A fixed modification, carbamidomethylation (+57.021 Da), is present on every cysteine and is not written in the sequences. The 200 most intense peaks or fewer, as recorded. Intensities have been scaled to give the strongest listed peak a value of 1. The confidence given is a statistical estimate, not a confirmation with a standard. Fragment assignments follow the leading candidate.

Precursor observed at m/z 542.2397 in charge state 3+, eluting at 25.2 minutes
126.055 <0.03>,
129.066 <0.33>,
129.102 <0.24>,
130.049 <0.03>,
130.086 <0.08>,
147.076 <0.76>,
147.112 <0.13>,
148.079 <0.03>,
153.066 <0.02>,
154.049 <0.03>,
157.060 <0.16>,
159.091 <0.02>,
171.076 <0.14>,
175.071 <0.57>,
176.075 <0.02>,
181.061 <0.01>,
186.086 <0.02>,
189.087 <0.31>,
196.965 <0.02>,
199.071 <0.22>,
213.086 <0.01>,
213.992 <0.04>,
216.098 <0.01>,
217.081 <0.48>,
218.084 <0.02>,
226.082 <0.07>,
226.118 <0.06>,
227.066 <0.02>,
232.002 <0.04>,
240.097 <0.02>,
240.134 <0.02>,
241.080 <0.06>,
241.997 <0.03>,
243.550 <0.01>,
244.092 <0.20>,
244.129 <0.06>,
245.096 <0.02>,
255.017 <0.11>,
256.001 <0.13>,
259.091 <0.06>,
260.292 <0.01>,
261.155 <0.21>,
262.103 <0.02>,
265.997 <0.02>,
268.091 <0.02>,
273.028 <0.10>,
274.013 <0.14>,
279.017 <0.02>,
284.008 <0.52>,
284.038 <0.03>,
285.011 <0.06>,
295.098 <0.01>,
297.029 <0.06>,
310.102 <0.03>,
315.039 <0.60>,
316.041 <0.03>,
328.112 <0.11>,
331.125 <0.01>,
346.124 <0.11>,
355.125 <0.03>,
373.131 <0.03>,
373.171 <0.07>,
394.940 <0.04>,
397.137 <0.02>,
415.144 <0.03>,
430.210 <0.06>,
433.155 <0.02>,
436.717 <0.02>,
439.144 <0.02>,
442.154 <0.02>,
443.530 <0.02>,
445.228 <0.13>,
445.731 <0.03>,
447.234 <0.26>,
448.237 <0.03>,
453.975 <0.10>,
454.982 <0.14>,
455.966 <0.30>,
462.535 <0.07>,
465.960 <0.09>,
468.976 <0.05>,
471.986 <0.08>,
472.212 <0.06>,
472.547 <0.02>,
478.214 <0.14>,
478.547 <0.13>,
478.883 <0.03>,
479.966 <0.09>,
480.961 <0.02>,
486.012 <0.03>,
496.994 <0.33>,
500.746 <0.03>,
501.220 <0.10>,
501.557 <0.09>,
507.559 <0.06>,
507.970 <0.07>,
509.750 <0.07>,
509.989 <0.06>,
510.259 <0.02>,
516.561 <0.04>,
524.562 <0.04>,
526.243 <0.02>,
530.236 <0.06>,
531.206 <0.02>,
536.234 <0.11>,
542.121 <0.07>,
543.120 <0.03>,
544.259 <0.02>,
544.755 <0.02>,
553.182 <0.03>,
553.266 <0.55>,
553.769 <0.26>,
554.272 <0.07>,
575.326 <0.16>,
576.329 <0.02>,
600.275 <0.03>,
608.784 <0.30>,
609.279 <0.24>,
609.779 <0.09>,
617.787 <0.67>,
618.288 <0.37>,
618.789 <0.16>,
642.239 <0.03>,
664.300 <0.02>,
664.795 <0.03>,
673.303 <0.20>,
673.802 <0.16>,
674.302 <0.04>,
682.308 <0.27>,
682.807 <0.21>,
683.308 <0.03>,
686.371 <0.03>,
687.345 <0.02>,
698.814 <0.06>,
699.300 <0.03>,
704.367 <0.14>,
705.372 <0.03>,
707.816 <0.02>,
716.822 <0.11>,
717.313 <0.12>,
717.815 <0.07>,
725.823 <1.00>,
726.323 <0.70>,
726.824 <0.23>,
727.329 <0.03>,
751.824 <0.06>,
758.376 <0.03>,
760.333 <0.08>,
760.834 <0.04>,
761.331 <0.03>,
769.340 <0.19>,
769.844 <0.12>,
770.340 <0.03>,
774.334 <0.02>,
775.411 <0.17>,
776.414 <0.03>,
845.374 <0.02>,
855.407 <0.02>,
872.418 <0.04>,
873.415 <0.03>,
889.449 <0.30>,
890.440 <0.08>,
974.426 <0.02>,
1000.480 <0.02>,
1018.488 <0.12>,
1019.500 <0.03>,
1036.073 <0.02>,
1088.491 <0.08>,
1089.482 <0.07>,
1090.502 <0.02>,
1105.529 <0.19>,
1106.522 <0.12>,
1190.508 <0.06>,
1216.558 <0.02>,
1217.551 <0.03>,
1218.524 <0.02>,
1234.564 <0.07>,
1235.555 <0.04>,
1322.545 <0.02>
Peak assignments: 147.112 -> y(1) +K, 261.155 -> y(2) +N, 447.234 -> y(3) +W, 575.326 -> y(4) +K, 704.367 -> y(5) +E, 775.411 -> y(6) +A, 889.449 -> y(7) +N, 445.228 -> y(7)^2, 1018.488 -> y(8) +E, 509.750 -> y(8)^2, 1105.529 -> y(9) +S, 553.266 -> y(9)^2, 1234.564 -> y(10) +E, 617.787 -> y(10)^2, 682.308 -> y(11)^2 +E, 725.823 -> y(12)^2 +S, 769.340 -> y(13)^2 +S, 175.071 -> b(2) +SS, 262.103 -> b(3) +S, 129.102 -> y(1)-H2O, 130.086 -> y(1)-NH3, 244.129 -> y(2)-NH3, 430.210 -> y(3)-NH3, 687.345 -> y(5)-NH3, 758.376 -> y(6)-NH3, 872.418 -> y(7)-NH3, 436.717 -> y(7)-NH3^2, 1000.480 -> y(8)-H2O, 500.746 -> y(8)-H2O^2, 1088.491 -> y(9)-NH3, 544.259 -> y(9)-H2O^2, 1216.558 -> y(10)-H2O, 1217.551 -> y(10)-NH3, 608.784 -> y(10)-H2O^2, 673.303 -> y(11)-H2O^2, 716.822 -> y(12)-H2O^2, 717.313 -> y(12)-NH3^2, 760.333 -> y(13)-H2O^2, 157.060 -> b(2)-H2O, 244.092 -> b(3)-H2O, 373.131 -> b(4)-H2O, 147.076 -> a(2), 536.234 -> precursor-H2O^3, 186.086 -> internal NA, 189.087 -> internal SE-CO, 199.071 -> internal SE-H2O, 217.081 -> internal SE, 241.080 -> internal EE-H2O, 259.091 -> internal EE, 328.112 -> internal SEE-H2O, 331.125 -> internal SEN, 346.124 -> internal SEE, 433.155 -> internal SSEE, 159.091 -> W immonium, 148.079 -> a(2) iso1, 176.075 -> b(2) iso1, 218.084 -> internal SE iso1, 245.096 -> b(3)-H2O iso1, 445.731 -> y(7)^2 iso1, 448.237 -> y(3) iso1, 553.769 -> y(9)^2 iso1, 554.272 -> y(9)^2 iso2, 576.329 -> y(4) iso1, 618.288 -> y(10)^2 iso1, 618.789 -> y(10)^2 iso2, 673.802 -> y(11)-H2O^2 iso1, 674.302 -> y(11)-H2O^2 iso2, 682.807 -> y(11)^2 iso1, 683.308 -> y(11)^2 iso2, 705.372 -> y(5) iso1, 717.815 -> y(12)-NH3^2 iso1, 726.323 -> y(12)^2 iso1, 726.824 -> y(12)^2 iso2, 727.329 -> y(12)^2 iso3, 760.834 -> y(13)-H2O^2 iso1, 761.331 -> y(13)-H2O^2 iso2, 769.844 -> y(13)^2 iso1, 770.340 -> y(13)^2 iso2, 776.414 -> y(6) iso1, 873.415 -> y(7)-NH3 iso1, 1019.500 -> y(8) iso1
Top hit: SSSEESENAEKWNK [99%]
PTMs: none
Elemental formula: C66H101N19O29
Calculated mass: 1623.7013 Da
Error: -2.5 ppm
Protein: Homeobox protein goosecoid (GSC, P56915)
Protein's organism: Homo sapiens
Precursor neutral mass: 1623.697 Da
Order not fixed by the main ion series: none

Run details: Material from Homo sapiens was analysed. Digestion protease: trypsin. Precursors were fragmented using HCD.